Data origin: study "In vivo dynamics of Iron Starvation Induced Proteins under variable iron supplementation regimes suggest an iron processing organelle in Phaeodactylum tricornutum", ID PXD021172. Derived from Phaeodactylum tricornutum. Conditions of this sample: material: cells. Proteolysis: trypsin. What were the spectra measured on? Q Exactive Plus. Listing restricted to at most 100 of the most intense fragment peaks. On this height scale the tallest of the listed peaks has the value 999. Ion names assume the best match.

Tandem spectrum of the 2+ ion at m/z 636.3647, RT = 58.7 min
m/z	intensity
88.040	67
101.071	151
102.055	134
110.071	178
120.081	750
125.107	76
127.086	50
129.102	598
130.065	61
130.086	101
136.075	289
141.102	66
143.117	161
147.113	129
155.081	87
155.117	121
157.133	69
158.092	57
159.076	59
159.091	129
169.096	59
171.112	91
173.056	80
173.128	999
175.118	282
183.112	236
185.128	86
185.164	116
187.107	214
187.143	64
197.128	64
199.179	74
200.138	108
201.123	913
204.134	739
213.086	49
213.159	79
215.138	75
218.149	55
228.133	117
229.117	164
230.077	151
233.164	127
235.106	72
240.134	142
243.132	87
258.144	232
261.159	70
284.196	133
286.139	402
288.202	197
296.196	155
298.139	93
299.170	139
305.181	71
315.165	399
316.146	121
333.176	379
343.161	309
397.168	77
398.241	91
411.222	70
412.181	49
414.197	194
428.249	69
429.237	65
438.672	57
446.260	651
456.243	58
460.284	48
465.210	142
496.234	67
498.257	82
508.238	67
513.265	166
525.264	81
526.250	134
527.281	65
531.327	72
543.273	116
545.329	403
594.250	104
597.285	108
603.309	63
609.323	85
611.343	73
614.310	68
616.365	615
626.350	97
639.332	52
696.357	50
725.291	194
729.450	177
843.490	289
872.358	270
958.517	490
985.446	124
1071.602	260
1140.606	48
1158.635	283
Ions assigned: 147.113 -> y1 +K, 333.176 -> y2 +E(cam), 446.260 -> y3 +L, 545.329 -> y4 +V, 616.365 -> y5 +A, 729.450 -> y6 +L, 843.490 -> y7 +N, 958.517 -> y8 +D, 1071.602 -> y9 +L, 1158.635 -> y10 +S, 201.123 -> b2 +LS, 429.237 -> b4 +LD, 543.273 -> b5 +N, 129.102 -> y1-H2O, 130.086 -> y1-NH3, 315.165 -> y2-H2O, 316.146 -> y2-NH3, 428.249 -> y3-H2O, 183.112 -> b2-H2O, 296.196 -> b3-H2O, 411.222 -> b4-H2O, 525.264 -> b5-H2O, 526.250 -> b5-NH3, 639.332 -> b6-NH3, 173.128 -> a2, 143.117 -> internal AV-CO, 157.133 -> internal LA-CO, 171.112 -> internal AV, 185.128 -> internal LA, 185.164 -> internal VL-CO, 200.138 -> internal NL-CO, 213.159 -> internal VL, 228.133 -> internal NL, 229.117 -> internal LD, 230.077 -> internal DN, 284.196 -> internal LAV, 299.170 -> internal NLA, 343.161 -> internal LDN, 398.241 -> internal NLAV, 414.197 -> internal DNLA, 456.243 -> internal LDNL, 88.040 -> imm. D
What it could be:
#1 LSLDNLAVLE(cam)K, likely